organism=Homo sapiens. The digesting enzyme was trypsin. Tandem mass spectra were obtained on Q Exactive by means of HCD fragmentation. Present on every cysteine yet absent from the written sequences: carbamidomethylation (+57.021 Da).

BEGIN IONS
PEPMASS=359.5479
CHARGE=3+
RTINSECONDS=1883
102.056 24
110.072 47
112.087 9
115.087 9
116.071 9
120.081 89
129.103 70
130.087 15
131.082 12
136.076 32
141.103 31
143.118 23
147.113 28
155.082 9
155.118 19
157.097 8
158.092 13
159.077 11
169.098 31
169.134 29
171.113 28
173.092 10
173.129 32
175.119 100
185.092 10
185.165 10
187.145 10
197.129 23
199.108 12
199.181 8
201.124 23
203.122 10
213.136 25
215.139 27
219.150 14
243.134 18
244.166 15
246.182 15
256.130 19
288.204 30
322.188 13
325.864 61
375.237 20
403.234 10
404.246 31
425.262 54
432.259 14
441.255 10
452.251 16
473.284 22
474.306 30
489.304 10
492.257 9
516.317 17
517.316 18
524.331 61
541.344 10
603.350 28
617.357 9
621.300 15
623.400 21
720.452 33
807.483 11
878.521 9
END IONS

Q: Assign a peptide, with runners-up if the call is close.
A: TPASPVVHIR (prob. 0.99)

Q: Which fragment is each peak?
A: [(110.072, "imm. H"), (112.087, "imm. R-NH3"), (158.092, "y1-NH3"), (171.113, "a2"), (175.119, "y1"), (199.108, "b2"), (213.136, "y3++"), (256.130, "internal-PAS"), (288.204, "y2"), (325.864, "y9+++"), (404.246, "y7++"), (425.262, "y3"), (452.251, "internal-PASPV"), (524.331, "y4"), (623.400, "y5"), (720.452, "y6"), (807.483, "y7"), (878.521, "y8")]